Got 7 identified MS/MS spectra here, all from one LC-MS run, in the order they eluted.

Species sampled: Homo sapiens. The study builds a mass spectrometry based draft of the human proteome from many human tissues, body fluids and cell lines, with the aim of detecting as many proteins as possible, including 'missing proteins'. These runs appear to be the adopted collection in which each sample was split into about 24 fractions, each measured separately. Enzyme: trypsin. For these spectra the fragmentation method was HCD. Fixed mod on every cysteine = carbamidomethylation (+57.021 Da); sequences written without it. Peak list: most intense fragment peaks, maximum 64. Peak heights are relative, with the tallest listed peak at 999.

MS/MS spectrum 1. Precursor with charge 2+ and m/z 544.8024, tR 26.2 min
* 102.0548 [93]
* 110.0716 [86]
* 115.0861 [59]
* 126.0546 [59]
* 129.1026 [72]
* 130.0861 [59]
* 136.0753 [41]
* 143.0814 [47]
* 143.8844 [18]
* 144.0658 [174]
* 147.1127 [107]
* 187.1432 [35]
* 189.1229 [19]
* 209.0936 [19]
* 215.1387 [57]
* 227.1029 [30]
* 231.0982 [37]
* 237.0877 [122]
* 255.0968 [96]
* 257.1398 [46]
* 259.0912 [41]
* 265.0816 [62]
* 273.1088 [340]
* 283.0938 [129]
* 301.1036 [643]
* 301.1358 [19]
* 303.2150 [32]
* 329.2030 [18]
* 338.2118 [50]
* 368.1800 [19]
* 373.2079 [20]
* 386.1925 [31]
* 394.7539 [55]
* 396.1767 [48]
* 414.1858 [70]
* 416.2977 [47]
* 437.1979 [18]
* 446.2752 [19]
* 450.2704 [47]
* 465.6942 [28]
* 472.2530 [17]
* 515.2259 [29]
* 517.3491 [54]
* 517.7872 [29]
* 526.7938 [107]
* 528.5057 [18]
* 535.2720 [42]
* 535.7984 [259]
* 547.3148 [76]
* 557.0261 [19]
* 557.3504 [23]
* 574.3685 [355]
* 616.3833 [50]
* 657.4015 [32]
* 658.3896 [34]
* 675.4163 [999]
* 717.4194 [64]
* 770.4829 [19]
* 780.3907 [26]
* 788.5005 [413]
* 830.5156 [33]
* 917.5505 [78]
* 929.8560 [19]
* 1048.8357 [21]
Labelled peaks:
- 102.0548: Imm-E
- 129.1026: y_1-H2O
- 130.0861: y_1-NH3
- 144.0658: a_1
- 147.1127: y_1
- 187.1432: int IT-CO
- 215.1387: int IT
- 273.1088: a_2
- 283.0938: b_2-H2O
- 301.1036: b_2
- 303.2150: y_2
- 329.2030: y_6-H2O^2+
- 338.2118: y_6^2+
- 373.2079: int ITGT
- 386.1925: a_3
- 394.7539: y_7^2+
- 396.1767: b_3-H2O
- 414.1858: b_3
- 416.2977: y_3
- 450.2704: y_8-H2O^2+
- 517.3491: y_4
- 535.7984: parent-H2O^2+
- 574.3685: y_5
- 657.4015: y_6-H2O
- 658.3896: y_6-NH3
- 675.4163: y_6
- 770.4829: y_7-H2O
- 788.5005: y_7
- 917.5505: y_8
Sequence: [Acetyl]-EEITGTLRK
Est. probability: 0.99
Elemental formula: C46H81N13O17
Backbone bonds with an ion: 8 of 8
Source protein: Talin-1 (TLN1, Q9Y490)
Residues: 139-147
Species: Homo sapiens
Observed mass: 1087.590 Da
Stretches of unproven order: none

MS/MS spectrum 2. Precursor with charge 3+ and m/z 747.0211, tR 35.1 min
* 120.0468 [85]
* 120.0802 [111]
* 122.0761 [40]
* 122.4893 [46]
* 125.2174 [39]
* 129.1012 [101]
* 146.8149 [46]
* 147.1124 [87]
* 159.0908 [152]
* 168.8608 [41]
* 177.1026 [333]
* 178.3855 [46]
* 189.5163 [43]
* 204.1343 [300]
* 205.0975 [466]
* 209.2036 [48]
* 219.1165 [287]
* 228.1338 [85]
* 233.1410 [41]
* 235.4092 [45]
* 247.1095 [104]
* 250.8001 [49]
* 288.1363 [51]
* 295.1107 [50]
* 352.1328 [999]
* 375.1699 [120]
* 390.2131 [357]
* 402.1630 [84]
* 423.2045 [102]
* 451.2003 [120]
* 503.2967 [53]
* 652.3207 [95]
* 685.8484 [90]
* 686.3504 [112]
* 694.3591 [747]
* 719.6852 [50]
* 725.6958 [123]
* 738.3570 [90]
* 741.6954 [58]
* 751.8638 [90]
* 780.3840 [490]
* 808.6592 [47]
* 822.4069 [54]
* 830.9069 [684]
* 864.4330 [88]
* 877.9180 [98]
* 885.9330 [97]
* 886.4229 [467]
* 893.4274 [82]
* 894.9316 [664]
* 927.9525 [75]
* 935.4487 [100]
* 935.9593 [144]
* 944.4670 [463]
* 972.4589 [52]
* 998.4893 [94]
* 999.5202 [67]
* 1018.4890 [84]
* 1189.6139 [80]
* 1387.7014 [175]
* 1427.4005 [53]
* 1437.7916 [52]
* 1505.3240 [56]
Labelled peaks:
- 120.0802: Imm-F
- 129.1012: y_1-H2O
- 147.1124: y_1
- 159.0908: Imm-W
- 177.1026: a_2
- 204.1343: y_2
- 205.0975: b_2
- 219.1165: int M[Oxidation]V-CO
- 228.1338: int VQ
- 247.1095: int M[Oxidation]V
- 288.1363: b_3-CH4SO
- 295.1107: int FM[Oxidation]
- 352.1328: b_3
- 375.1699: int M[Oxidation]VQ
- 390.2131: y_3
- 402.1630: int QTGD
- 423.2045: a_4
- 451.2003: b_4
- 503.2967: y_4
- 685.8484: y_14-NH3^2+
- 686.3504: y_6-H2O
- 694.3591: y_14^2+
- 751.8638: y_15^2+
- 780.3840: y_16^2+
- 830.9069: y_17^2+
- 885.9330: y_18-H2O^2+
- 886.4229: y_18-NH3^2+
- 894.9316: y_18^2+
- 935.4487: y_19-H2O^2+
- 935.9593: y_19-NH3^2+
- 944.4670: y_19^2+
- 1189.6139: y_12
- 1387.7014: y_14
Sequence: GFM[Oxidation]VQTGDPTGTGRGGNSIWGK
Est. probability: 0.99
Elemental formula: C95H147N29O32S
Backbone bonds with an ion: 12 of 21
Source protein: Peptidyl-prolyl cis-trans isomerase-like 3 (PPIL3, Q9H2H8)
Residues: 48-69
Species: Homo sapiens
Observed mass: 2238.041 Da
Stretches of unproven order: G1-F2, P9-T10, G11-S18

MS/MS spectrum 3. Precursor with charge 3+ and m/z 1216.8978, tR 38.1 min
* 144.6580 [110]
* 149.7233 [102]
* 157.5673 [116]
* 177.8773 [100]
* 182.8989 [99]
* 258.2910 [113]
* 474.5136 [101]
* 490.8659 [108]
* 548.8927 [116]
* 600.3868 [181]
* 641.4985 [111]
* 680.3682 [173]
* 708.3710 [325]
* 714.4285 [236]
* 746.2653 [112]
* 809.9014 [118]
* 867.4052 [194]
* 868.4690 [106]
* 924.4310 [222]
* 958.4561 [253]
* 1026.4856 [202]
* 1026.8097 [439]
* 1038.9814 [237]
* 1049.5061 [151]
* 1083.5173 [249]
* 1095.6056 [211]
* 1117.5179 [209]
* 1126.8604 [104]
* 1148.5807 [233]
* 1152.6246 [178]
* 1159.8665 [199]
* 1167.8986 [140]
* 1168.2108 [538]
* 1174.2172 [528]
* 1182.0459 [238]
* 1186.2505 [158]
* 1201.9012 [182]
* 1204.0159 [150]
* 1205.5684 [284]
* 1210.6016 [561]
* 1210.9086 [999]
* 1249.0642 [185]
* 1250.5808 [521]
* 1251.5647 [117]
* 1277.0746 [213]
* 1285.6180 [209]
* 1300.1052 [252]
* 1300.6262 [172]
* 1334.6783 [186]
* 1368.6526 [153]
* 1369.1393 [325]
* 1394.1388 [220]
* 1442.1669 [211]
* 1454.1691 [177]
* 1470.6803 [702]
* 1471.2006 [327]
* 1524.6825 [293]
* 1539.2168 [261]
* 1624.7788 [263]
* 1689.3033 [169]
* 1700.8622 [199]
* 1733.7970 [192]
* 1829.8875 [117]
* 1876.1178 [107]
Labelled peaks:
- 600.3868: y_5
- 708.3710: b_7
- 714.4285: y_6
- 809.9014: b_15^2+
- 867.4052: b_16^2+
- 924.4310: b_17^2+
- 1038.9814: b_20^2+
- 1049.5061: b_10
- 1095.6056: y_9
- 1117.5179: y_21^2+
- 1148.5807: b_11
- 1152.6246: y_10
- 1182.0459: y_22^2+
- 1204.0159: b_23-H2O^2+
- 1210.9086: parent-NH3^3+
- 1250.5808: y_23^2+
- 1277.0746: b_25^2+
- 1285.6180: b_12
- 1300.1052: y_24^2+
- 1368.6526: y_25^2+
- 1394.1388: b_27^2+
- 1442.1669: y_26^2+
- 1470.6803: y_27^2+
- 1524.6825: b_29^2+
- 1539.2168: y_28^2+
- 1733.7970: b_16
Sequence: GLTEGLHGFHVHEFGDNTAGCTSAGPHFNPLSRK picked at isotope +1
Est. probability: 0.90
Elemental formula: C159H235N49O49S
Backbone bonds with an ion: 17 of 33
Source protein: Superoxide dismutase [Cu-Zn] (SOD1, P00441)
Residues: 38-71
Species: Homo sapiens
Observed mass: 3647.672 Da (M+1 peak)
Stretches of unproven order: G1-L6, F14-G15, T18-G20, C21-A24, P26-H27, P30-K34

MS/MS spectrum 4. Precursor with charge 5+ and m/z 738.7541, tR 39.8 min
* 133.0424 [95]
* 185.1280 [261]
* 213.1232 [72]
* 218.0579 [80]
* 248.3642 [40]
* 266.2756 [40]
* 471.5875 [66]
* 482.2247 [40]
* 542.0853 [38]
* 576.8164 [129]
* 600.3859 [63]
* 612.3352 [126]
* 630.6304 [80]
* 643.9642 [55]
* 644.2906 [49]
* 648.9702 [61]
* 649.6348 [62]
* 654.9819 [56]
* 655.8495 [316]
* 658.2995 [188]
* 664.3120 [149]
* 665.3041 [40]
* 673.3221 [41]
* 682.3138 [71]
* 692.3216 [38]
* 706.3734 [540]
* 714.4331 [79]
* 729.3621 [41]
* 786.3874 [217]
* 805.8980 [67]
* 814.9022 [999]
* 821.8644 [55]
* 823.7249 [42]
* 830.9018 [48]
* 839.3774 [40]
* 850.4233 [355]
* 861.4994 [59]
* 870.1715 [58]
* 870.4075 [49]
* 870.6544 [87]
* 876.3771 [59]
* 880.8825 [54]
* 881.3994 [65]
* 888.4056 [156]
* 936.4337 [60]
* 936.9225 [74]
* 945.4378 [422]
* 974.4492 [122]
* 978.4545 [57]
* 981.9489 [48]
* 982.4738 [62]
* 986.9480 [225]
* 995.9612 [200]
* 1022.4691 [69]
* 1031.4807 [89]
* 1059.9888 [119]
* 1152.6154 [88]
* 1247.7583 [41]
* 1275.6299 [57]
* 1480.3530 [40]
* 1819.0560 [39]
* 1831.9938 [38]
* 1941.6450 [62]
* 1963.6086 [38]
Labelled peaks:
- 133.0424: Imm-C(cam)
- 185.1280: a_2
- 213.1232: b_2
- 218.0579: int GC
- 482.2247: b_5-H2O
- 576.8164: y_10^2+
- 600.3859: y_5
- 612.3352: y_11^2+
- 630.6304: b_17^3+
- 655.8495: y_12^2+
- 664.3120: b_18^3+
- 706.3734: y_13^2+
- 714.4331: y_6
- 786.3874: y_14^2+
- 805.8980: y_15-H2O^2+
- 814.9022: y_15^2+
- 830.9018: b_15^2+
- 850.4233: y_16^2+
- 861.4994: y_7
- 888.4056: b_16^2+
- 936.4337: b_17-H2O^2+
- 936.9225: b_17-NH3^2+
- 945.4378: b_17^2+
- 986.9480: b_18-H2O^2+
- 995.9612: b_18^2+
- 1022.4691: b_19-H2O^2+
- 1031.4807: b_19^2+
- 1059.9888: b_20^2+
- 1152.6154: y_10
Sequence: [Acetyl]-GLTEGLHGFHVHEFGDNTAGCTSAGPHFNPLSRK
Est. probability: 0.90
Elemental formula: C161H237N49O50S
Backbone bonds with an ion: 14 of 33
Source protein: Superoxide dismutase [Cu-Zn] (SOD1, P00441)
Residues: 38-71
Species: Homo sapiens
Observed mass: 3688.734 Da
Stretches of unproven order: G1-L2, T3-G15, G25-H27, P30-K34

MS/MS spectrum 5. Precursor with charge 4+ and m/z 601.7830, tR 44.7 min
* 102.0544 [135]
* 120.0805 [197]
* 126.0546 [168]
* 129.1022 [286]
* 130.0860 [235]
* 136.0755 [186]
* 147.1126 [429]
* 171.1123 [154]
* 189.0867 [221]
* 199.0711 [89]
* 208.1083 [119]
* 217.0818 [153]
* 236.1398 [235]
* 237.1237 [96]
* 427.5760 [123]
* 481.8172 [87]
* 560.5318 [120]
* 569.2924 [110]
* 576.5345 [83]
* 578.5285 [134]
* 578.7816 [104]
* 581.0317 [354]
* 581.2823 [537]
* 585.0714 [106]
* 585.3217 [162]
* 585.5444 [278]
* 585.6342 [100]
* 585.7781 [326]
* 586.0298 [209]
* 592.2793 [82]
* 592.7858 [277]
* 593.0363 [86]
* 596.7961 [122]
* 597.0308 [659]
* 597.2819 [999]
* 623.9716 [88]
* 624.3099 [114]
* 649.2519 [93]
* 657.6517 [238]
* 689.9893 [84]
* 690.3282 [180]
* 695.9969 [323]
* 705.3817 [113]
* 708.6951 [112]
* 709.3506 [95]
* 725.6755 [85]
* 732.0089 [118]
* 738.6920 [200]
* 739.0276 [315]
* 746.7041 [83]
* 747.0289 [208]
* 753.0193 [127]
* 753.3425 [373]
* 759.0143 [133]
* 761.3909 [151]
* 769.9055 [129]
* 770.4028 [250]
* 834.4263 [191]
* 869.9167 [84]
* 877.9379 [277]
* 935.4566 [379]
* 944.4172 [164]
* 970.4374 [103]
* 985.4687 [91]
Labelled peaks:
- 102.0544: Imm-E
- 120.0805: Imm-F
- 129.1022: y_1-H2O
- 130.0860: y_1-NH3
- 147.1126: y_1
- 427.5760: y_10^3+
- 585.6342: y_14^3+
- 597.2819: parent-H2O^4+
- 623.9716: y_15^3+
- 624.3099: y_15^3+ isotope
- 657.6517: y_16^3+
- 695.9969: y_17^3+
- 705.3817: y_11^2+
- 738.6920: y_18^3+
- 739.0276: y_18^3+ isotope
- 753.3425: b_18^3+
- 761.3909: y_12-NH3^2+
- 769.9055: y_12^2+
- 834.4263: y_13^2+
- 877.9379: y_14^2+
- 935.4566: y_15^2+
Sequence: [Carbamyl]-M[Oxidation]KDTDSEEEIREAFRVFDK
Est. probability: 0.98
Elemental formula: C101H158N28O38S
Backbone bonds with an ion: 10 of 18
Observed mass: 2403.103 Da
Stretches of unproven order: I10-D18

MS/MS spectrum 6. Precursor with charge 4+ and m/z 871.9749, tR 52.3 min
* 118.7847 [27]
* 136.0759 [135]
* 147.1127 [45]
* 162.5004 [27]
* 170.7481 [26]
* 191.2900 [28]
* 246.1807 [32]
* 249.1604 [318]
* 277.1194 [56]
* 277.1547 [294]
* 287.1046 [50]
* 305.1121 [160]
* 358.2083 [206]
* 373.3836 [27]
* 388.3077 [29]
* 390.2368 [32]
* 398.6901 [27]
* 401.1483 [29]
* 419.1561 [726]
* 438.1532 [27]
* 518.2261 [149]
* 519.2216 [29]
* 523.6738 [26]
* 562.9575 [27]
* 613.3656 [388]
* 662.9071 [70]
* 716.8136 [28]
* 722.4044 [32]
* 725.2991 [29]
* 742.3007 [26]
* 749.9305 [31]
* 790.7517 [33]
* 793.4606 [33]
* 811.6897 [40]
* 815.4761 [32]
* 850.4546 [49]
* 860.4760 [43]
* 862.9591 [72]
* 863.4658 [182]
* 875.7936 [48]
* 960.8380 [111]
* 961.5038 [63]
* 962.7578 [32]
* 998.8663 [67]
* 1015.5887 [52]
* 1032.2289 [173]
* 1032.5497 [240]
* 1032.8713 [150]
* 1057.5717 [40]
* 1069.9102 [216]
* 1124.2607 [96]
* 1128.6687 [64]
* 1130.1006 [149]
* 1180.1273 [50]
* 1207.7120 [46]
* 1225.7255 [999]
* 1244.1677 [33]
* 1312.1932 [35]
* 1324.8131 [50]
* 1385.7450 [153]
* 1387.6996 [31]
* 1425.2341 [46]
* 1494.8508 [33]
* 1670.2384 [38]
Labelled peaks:
- 136.0759: Imm-Y
- 147.1127: y_1
- 246.1807: y_2
- 249.1604: a_2
- 277.1547: b_2
- 390.2368: b_3
- 960.8380: y_25^3+
- 1032.2289: y_27^3+
- 1069.9102: y_28^3+
- 1124.2607: y_29^3+
- 1130.1006: y_19^2+
- 1312.1932: y_22^2+
Sequence: IYITLTGVHQVPTENVQVHFTERSFDLLVK picked at isotope +1
Est. probability: 0.90
Elemental formula: C160H251N41O46
Backbone bonds with an ion: 8 of 29
Source protein: Calcyclin-binding protein (CACYBP, Q9HB71)
Residues: 89-118
Species: Homo sapiens
Observed mass: 3483.870 Da (M+1 peak)
Stretches of unproven order: T4-L5, T6-V8, H9-V11, P12-L28

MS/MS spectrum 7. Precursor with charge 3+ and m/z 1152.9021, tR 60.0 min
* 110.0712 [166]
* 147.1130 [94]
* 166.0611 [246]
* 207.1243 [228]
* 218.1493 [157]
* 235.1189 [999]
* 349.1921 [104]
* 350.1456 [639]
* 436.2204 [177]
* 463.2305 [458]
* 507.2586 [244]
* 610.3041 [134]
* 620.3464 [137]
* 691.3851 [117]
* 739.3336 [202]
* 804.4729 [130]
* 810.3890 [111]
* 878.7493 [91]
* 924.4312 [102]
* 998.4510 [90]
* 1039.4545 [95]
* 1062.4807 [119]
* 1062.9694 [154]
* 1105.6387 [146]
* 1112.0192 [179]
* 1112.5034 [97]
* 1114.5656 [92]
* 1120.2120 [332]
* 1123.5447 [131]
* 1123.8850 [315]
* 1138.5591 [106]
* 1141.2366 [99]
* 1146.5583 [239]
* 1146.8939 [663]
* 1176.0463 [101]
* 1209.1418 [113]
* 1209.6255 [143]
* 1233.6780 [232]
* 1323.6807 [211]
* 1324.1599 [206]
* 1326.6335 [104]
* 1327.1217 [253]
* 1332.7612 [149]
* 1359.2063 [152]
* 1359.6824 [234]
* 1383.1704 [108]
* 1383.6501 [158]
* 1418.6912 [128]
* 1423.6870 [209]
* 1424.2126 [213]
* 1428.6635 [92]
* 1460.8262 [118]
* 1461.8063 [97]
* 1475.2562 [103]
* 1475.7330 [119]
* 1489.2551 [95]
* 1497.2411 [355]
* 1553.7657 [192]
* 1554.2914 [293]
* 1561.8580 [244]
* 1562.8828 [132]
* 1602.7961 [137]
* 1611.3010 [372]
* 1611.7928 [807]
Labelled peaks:
- 110.0712: Imm-H
- 147.1130: y_1
- 207.1243: a_2
- 218.1493: y_2
- 235.1189: b_2
- 349.1921: y_3
- 350.1456: b_3
- 436.2204: y_4
- 463.2305: b_4
- 507.2586: y_5
- 610.3041: b_5
- 620.3464: y_6
- 691.3851: y_7
- 739.3336: b_6
- 804.4729: y_8
- 810.3890: b_7
- 924.4312: b_8
- 998.4510: b_17^2+
- 1039.4545: b_9
- 1062.4807: b_18^2+
- 1105.6387: y_11
- 1112.0192: b_19^2+
- 1146.5583: parent-H2O^3+
- 1146.8939: parent-NH3^3+
- 1176.0463: b_20^2+
- 1209.1418: y_22^2+
- 1233.6780: y_12
- 1323.6807: y_24^2+
- 1326.6335: b_23^2+
- 1332.7612: y_13
- 1359.2063: y_25^2+
- 1383.1704: b_24^2+
- 1418.6912: b_25^2+
- 1423.6870: y_26^2+
- 1428.6635: b_12
- 1460.8262: y_14
- 1475.2562: b_26^2+
- 1497.2411: y_27^2+
- 1553.7657: y_28^2+
- 1554.2914: b_28^2+
- 1561.8580: y_15
- 1602.7961: y_29-NH3^2+
- 1611.3010: y_29^2+
- 1611.7928: y_29^2+ isotope
Sequence: PHDIFEANDLFENTNHTQVQSTLLALASMAK picked at isotope +1
Est. probability: 0.90
Elemental formula: C151H235N41O50S
Backbone bonds with an ion: 22 of 30
Source protein: Calponin-1 (CNN1, P51911)
Residues: 102-132
Species: Homo sapiens
Observed mass: 3455.684 Da (M+1 peak)
Stretches of unproven order: P1-H2, L10-E12, N13-H16, S21-L23